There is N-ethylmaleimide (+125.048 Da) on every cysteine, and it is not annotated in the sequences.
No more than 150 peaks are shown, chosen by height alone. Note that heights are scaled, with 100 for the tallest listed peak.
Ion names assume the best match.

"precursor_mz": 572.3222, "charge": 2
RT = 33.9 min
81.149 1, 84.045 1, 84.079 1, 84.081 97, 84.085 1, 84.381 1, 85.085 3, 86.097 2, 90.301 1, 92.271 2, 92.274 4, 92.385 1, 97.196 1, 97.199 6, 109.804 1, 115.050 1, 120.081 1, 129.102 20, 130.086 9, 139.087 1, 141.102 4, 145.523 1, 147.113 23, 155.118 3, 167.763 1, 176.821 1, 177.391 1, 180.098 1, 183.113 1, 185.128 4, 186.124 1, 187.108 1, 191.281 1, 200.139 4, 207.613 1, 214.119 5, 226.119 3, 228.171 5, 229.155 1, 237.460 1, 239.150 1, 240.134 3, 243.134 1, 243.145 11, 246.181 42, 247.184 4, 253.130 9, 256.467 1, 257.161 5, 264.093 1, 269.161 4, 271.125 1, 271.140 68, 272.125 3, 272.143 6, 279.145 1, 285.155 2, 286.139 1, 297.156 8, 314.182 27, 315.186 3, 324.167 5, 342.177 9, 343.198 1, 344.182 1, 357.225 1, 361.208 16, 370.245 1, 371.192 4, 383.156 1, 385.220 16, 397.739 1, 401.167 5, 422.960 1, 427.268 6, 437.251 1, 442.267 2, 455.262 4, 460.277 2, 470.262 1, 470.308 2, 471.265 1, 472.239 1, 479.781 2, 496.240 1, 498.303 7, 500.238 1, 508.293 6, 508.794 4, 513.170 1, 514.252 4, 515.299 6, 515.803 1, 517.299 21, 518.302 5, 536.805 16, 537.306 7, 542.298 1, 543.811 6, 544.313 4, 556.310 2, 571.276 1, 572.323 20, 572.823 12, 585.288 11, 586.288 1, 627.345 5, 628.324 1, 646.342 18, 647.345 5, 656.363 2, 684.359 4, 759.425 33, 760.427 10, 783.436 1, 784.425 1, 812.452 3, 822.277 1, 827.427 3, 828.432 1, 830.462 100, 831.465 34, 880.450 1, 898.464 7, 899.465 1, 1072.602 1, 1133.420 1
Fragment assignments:
m/z 147.113: y1
m/z 246.181: y2
m/z 361.208: y3
m/z 460.277: y4
m/z 517.299: y5
m/z 646.342: y6
m/z 759.425: y7
m/z 830.462: y8
m/z 1072.602: y9
m/z 536.805: y9++
m/z 314.182: b2
m/z 385.220: b3
m/z 498.303: b4
m/z 627.345: b5
m/z 783.436: b7
m/z 898.464: b8
m/z 129.102: y1-H2O
m/z 130.086: y1-NH3
m/z 228.171: y2-H2O
m/z 229.155: y2-NH3
m/z 343.198: y3-H2O
m/z 344.182: y3-NH3
m/z 442.267: y4-H2O
m/z 812.452: y8-H2O
m/z 297.156: b2-NH3
m/z 880.450: b8-H2O
m/z 357.225: a3
m/z 470.308: a4
m/z 572.323: parent++
m/z 185.128: AL internal
m/z 243.134: LE internal
m/z 272.125: GVD internal
m/z 286.139: EGV internal
m/z 371.192: ALEG internal
m/z 401.167: EGVD internal
m/z 427.268: K(+114.04)AL internal
m/z 556.310: K(+114.04)ALE internal
m/z 84.045: imm(E-H2O)
m/z 84.081: imm(K-NH3)
m/z 86.097: imm(L/I)
m/z 85.085: imm(K-NH3) isotope
m/z 247.184: y2 isotope
m/z 315.186: b2 isotope
m/z 518.302: y5 isotope
m/z 537.306: y9++ isotope
m/z 572.823: parent++ isotope
m/z 647.345: y6 isotope
m/z 760.427: y7 isotope
m/z 831.465: y8 isotope
m/z 899.465: b8 isotope
Proposed sequence: AK(+114.04)ALEGVDVK, 0.99
Molecular formula: C49H86N14O17
Theoretical neutral mass: 1142.6295 Da
Matched intensity: 71%
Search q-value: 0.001
Protein match: Large ribosomal subunit protein P1 (rplp-1, P91913)
Location: 48-57
Organism: Caenorhabditis elegans
Observed mass: 1142.630 Da
Peptide ends: one end was not made by the enzyme
Residues the ladder does not order: none

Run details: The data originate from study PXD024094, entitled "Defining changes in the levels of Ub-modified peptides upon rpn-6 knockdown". This one is from Caenorhabditis elegans. Study of how proteasome loss changes ubiquitinated peptides in young adult Caenorhabditis elegans. Day-5 adult worms were fed control vector RNAi or rpn-6 RNAi, and diGly-modified peptides were enriched and quantified label-free. Recorded for this sample: material: whole worms; genotype: wild type; time: day 5 of adulthood; extract: diGly (K-ε-GG) peptide enrichment; treatment: rpn-6 RNAi. Enzyme used for proteolysis: trypsin. Precursors were fragmented using HCD; instrument: Q Exactive HF.